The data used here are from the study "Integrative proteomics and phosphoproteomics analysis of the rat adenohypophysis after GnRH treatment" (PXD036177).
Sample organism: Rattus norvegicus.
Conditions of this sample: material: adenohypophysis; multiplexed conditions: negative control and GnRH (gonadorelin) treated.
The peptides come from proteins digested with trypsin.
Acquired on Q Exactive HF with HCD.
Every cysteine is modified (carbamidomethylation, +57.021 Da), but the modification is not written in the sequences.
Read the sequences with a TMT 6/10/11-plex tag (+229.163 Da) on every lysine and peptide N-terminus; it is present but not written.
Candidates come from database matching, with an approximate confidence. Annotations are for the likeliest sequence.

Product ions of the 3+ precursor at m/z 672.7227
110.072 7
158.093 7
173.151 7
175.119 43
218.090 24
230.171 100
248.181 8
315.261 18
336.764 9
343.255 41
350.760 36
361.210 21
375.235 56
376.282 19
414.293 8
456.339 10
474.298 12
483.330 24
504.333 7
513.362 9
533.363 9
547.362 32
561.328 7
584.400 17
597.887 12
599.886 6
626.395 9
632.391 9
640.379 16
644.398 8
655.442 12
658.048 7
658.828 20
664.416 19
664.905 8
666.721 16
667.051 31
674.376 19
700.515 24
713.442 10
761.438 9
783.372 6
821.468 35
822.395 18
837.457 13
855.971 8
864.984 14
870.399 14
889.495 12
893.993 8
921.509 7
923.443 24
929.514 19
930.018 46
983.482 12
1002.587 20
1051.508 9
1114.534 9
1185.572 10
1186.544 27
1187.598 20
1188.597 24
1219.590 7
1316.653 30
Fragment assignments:
  175.119 y1 +R
  375.235 y3 +SL
  822.395 y8
  923.443 y9 +T
  1051.508 y10 +Q
  1219.590 y12 +PA
  1316.653 y13 +P
  658.828 y13 2+
  837.457 y14 2+ +K
  343.255 b1 +L
  700.515 b2 +K
  350.760 b2 2+
  483.330 b5 2+ +PPA
  547.362 b6 2+ +Q
  597.887 b7 2+ +T
  626.395 b8 2+ +G
  821.468 b12 2+
  864.984 b13 2+ +S
  158.093 y1-NH3
  855.971 b13-H2O 2+
  315.261 a1
  666.721 precursor-H2O 3+
  667.051 precursor-NH3 3+
  230.171 intact tag
Best match: LKPPAQTGSTSDSLR 0.99
Formula: C81[13C]8H152N22[15N]2O28
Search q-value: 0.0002
From protein: Ashwin (Q5RJT0)
Organism: Rattus norvegicus
Neutral mass: 2015.146 Da
Apparently also in the isolation window: IIQEQQK/2 at m/z 672.92, with b2 456.339, y2 504.333, b3 584.400, y3 632.391, b4 713.442, y4 761.438, y5 889.495, y6 1002.587